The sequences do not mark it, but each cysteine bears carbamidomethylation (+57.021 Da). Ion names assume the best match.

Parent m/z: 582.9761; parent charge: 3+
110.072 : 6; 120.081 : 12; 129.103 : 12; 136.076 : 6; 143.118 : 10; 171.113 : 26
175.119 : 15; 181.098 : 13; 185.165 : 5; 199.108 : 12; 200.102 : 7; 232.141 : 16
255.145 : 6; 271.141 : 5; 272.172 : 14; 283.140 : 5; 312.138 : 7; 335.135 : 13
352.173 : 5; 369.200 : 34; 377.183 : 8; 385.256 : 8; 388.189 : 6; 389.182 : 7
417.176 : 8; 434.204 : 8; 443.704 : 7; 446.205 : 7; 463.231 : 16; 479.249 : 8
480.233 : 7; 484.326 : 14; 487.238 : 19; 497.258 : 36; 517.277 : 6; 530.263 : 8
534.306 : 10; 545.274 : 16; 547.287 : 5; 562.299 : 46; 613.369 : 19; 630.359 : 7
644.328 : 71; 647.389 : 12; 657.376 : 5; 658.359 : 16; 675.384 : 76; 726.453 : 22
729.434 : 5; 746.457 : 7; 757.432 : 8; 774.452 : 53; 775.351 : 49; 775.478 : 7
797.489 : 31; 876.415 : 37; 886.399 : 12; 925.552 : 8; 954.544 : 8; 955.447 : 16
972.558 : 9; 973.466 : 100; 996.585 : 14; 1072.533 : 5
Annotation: y8 973.466 | b6 675.384 | y5 644.328 | b7 774.452 | b5 562.299 | y7 876.415 | y4 497.258 | y3 369.200 | PT-CO internal 171.113 | y8 2+ 487.238 | b5-NH3 545.274 | y2 232.141 | b6-NH3 658.359 | b4 463.231 | y1 175.119 | a3 272.172 | PT-H2O internal 181.098 | GNY internal 335.135 | F immonium 120.081 | PT internal 199.108 | a6 647.389 | a5 534.306 | b9 972.558 | GNYV internal 434.204 | b7-NH3 757.432 | NYV internal 377.183 | b9-H2O 954.544 | y4-H2O 479.249 | y4-NH3 480.233 | b4-NH3 446.205 | a7 746.457 | Y immonium 136.076 | H immonium 110.072 | y6 2+ 388.189 | y9 1072.533 | b6-H2O 657.376 | y3-NH3 352.173 | b3-NH3 283.140
Call: KGNYVLVPTMFQHGR [high, 99%]
Modified residues: none | Theoretical neutral mass: 1745.9035 Da | Precursor mass error: +1.7 ppm | Cleavages seen: 11 of 14 | Protein: Calpain-6 (CAPN6, Q9Y6Q1) | Position in protein: 464-478 | Neutral mass: 1745.906 Da | Residues whose order the peaks leave open: K1-Y4

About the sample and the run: The biological material was derived from Homo sapiens. The digesting enzyme was trypsin. Fragmentation used: HCD.